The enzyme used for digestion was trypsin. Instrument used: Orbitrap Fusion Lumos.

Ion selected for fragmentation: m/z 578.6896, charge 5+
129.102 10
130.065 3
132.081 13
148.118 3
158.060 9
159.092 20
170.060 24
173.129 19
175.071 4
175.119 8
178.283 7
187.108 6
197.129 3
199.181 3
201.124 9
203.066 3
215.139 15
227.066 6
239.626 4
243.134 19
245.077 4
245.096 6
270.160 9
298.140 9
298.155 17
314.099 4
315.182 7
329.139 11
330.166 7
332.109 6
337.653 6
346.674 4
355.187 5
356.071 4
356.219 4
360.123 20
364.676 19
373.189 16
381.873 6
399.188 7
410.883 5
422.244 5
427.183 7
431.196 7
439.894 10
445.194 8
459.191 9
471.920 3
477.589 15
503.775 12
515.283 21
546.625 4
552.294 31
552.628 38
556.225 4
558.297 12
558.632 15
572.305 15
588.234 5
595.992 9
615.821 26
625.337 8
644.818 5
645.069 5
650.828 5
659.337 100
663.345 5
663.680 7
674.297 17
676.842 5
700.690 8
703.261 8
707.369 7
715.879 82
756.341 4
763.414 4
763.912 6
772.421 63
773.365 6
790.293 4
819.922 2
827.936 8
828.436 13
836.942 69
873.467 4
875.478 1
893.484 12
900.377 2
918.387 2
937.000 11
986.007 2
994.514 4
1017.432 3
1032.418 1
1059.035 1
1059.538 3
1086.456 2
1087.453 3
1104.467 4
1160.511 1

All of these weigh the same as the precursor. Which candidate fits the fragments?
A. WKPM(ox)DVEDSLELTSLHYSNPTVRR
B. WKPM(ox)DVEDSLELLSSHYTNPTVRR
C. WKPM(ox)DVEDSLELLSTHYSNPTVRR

WKPM(ox)DVEDSLELLSSHYTNPTVRR, labeled B. b and y ions matched: 19 for A, 27 for B and 23 for C.

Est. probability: 99%
Assigned peaks:
- 659.337: y11++
- 715.879: y12++
- 836.942: y14++
- 772.421: y13++
- 615.821: y10++
- 515.283: y13+++
- 159.092: imm(W)
- 360.123: PM(ox)D internal
- 173.129: SL-CO internal
- 243.134: LE internal
- 298.155: b2-NH3
- 674.297: b5
- 373.189: KPM(ox) internal
- 572.305: y9++
- 558.632: y14+++ M+1
- 215.139: LE-CO internal
- 477.589: y12+++
- 828.436: y14-NH3++
- 503.775: y8++
- 893.484: y15++
- 558.297: y14+++
- 937.000: y16++
- 329.139: b5-NH3++
- 439.894: y11+++
- 595.992: y15+++
- 459.191: PM(ox)DV internal
- 201.124: SL internal
- 175.119: y1
- 827.936: y14-H2O++
- 703.261: PM(ox)DVED internal
- 445.194: EDSL internal
- 663.680: y17+++ M+1
- 330.166: SLE internal
- 315.182: b2
- 707.369: y12-NH3++
- 245.096: PM(ox) internal
- 763.912: y13-NH3++
- 773.365: b6
- 381.873: y9+++
- 337.653: b5++
- 332.109: EDS internal
- 227.066: ED-H2O internal
- 588.234: PM(ox)DVE internal
- 410.883: y10+++
- 663.345: y17+++
- 650.828: y11-NH3++
- 422.244: y7++
- 245.077: ED internal
- 314.099: EDS-H2O internal
- 175.071: SS internal
- 356.219: LEL internal
- 1104.467: b9
- 763.414: y13-H2O++
- 994.514: y17++
- 756.341: b6-NH3
- 203.066: DS internal
- 1087.453: b9-H2O M+1
- 1017.432: b8
- 1059.538: y18++ M+1
- 1086.456: b9-H2O
- 986.007: y17-NH3++
- 1059.035: y18++